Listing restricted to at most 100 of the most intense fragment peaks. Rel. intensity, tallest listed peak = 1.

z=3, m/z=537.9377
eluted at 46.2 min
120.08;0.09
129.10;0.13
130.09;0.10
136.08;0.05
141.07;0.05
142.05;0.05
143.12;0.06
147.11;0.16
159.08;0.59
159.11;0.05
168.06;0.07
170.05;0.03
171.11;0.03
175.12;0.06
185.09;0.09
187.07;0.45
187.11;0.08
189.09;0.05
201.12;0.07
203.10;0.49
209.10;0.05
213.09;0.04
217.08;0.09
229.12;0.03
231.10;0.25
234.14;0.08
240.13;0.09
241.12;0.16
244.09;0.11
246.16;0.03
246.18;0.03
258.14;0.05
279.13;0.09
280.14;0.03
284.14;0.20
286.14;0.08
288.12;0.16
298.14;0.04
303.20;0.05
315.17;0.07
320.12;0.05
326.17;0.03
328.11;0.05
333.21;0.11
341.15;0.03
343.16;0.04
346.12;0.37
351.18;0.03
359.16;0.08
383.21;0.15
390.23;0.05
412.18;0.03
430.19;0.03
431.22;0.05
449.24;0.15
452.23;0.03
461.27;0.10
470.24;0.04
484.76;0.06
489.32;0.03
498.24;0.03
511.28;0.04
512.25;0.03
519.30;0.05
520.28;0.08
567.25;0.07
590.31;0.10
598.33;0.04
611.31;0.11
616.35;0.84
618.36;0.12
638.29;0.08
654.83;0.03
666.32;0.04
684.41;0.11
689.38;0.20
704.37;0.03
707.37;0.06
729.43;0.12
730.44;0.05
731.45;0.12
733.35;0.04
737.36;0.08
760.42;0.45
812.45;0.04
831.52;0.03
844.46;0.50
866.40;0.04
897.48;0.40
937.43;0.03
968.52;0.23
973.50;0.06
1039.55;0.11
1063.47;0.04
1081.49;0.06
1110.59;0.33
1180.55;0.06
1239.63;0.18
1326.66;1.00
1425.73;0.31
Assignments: y1 +K (147.11), y2 +V (246.18), y3 +G (303.20), y4 +S (390.23), y5 +A (461.27), y6 +E (590.31), y7 +V (689.38), y8 +A (760.42), y9 +H (897.48), y9^2+ (449.24), y10 +A (968.52), y10^2+ (484.76), y11 +A (1039.55), y11^2+ (520.28), y12 +A (1110.59), y13 +E (1239.63), y14 +S (1326.66), y15 +V (1425.73), b2 +N(+0.98)A (187.07), b3 +V (286.14), b16^2+ (733.35), y1-H2O (129.10), y1-NH3 (130.09), y4-NH3^2+ (187.11), y13-H2O^2+ (611.31), y14-H2O^2+ (654.83), y15-H2O^2+ (704.37), b2-NH3 (170.05), a2 (159.08), a3 (258.14), internal AV-CO (143.12), internal AV (171.11), internal SE-CO (189.09), internal VE-CO (201.12), internal AH (209.10), internal SE (217.08), internal VE (229.12), internal AAH (280.14), internal SEA (288.12), internal ASGV (315.17), internal EAAA (343.16), internal AAAH (351.18), internal SEAA (359.16)
Best hit: N(+0.98)AVSEAAAHAVEASGVK
Probability: 70%

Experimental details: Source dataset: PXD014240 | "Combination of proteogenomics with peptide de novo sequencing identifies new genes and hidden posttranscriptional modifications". This sample is of Sordaria macrospora origin. The sample: strain: R19027 (wild type); genotype: wild type; genome: PRJNA391581; material: mycelium; time: 7 days; medium: BMM liquid medium; method: trypsin digestion, pH 8. Proteins were cut into peptides with trypsin.